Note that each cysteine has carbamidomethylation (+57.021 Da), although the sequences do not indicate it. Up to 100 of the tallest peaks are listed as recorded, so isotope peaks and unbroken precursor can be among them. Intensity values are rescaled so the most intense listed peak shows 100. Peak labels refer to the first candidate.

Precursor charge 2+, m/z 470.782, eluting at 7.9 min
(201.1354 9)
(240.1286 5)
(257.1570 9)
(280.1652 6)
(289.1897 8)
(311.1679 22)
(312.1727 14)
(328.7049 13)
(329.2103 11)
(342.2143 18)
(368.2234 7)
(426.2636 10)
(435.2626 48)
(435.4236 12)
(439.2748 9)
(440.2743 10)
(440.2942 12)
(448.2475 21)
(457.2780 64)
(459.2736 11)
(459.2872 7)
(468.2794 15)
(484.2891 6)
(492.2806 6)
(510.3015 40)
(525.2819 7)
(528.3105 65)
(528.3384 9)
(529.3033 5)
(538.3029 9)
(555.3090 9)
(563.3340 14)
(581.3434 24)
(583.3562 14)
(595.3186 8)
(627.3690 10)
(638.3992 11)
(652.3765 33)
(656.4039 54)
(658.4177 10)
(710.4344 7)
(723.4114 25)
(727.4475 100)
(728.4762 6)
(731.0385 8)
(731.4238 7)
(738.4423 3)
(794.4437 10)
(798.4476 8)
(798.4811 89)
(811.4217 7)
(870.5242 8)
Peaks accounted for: 289.1897 -> y3; 311.1679 -> internal-APAA; 328.7049 -> y7^2; 342.2143 -> y4-H2O; 435.2626 -> y10^2; 457.2780 -> y5; 484.2891 -> b6; 528.3105 -> y6; 563.3340 -> b7-H2O; 581.3434 -> b7; 652.3765 -> b8; 656.4039 -> y7; 723.4114 -> b9; 727.4475 -> y8; 794.4437 -> b10; 798.4811 -> y9
Ranking:
#1 AAAAKAPAAAK (confidence 98%)
Molecular formula: C41H73N13O12; Intensity explained: 62%; Cleavages seen: 10 of 10; Protein match: ATP synthase subunit beta (atpD, Q9A2V9); Residues: 27-37; Organism: Caulobacter vibrioides

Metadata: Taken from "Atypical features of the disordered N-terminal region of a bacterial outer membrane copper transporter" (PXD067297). The sample derives from Caulobacter vibrioides NA1000. Protease used: trypsin. Spectra were acquired on timsTOF Pro.